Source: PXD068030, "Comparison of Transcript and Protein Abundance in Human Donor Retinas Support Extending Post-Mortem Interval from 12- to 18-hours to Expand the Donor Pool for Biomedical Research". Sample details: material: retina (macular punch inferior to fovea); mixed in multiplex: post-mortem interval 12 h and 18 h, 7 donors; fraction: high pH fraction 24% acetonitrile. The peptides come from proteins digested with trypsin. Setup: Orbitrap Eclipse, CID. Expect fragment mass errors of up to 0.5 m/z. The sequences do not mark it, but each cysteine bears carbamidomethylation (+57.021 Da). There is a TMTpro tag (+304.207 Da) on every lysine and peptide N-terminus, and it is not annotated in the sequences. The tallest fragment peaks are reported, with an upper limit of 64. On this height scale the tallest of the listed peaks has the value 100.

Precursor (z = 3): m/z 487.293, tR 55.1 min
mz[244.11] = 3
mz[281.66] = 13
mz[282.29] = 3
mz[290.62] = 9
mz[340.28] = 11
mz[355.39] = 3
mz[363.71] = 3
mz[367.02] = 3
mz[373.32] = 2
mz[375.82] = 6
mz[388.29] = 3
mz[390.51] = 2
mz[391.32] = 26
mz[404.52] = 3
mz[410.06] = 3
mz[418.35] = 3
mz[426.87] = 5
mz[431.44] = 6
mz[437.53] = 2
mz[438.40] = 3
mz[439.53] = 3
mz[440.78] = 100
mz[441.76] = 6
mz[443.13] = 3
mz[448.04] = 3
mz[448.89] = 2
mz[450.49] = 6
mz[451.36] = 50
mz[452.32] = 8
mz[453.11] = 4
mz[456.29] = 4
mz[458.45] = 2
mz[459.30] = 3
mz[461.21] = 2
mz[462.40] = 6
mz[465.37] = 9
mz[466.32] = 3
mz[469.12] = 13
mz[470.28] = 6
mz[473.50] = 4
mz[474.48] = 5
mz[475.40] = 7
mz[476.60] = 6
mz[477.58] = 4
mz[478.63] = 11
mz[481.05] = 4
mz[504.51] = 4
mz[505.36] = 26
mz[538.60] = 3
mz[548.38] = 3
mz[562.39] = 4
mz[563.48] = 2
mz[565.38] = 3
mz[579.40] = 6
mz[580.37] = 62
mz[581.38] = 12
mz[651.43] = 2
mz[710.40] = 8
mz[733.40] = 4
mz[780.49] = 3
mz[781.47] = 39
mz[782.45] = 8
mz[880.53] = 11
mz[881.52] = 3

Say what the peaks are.
580.37,y2
451.36,y1
781.47,b4
505.36,b6++
391.32,b4++
880.53,b5
340.28,y3++
290.62,y2++
710.40,b3
452.32,y1 isotope
782.45,b4 isotope
375.82,y4++
562.39,y2-H2O
881.52,b5 isotope

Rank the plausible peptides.
YLEAVEK - 0.99

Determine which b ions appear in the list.
b3, b4, b5 and b6.